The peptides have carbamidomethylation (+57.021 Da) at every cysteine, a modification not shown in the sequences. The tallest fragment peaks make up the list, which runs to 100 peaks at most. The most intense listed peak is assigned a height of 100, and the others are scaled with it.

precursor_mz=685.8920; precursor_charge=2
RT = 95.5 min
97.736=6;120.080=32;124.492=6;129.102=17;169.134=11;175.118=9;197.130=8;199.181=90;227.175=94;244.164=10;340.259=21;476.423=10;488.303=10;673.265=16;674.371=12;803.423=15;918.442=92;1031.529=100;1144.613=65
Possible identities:
1. LLILDEADELVK (99%)
Modified residues: none; Monoisotopic mass: 1369.7704 Da; Precursor mass error: -0.7 ppm; Matched intensity: 83%; Organism: Toxoplasma gondii; Neutral mass: 1369.769 Da; Order not shown by the fragments: A7-D8, E9-K12
Identified fragments: 488.303 is y4, 674.371 is y6, 803.423 is y7, 918.442 is y8, 1031.529 is y9, 1144.613 is y10, 227.175 is b2, 340.259 is b3, 129.102 is y1-H2O, 199.181 is a2

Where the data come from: The sample analysed here came from Toxoplasma gondii ME49. The sample: strain: ME49; extract: in-gel tryptic digest. The proteins were cleaved with trypsin. These spectra were measured on Orbitrap Eclipse.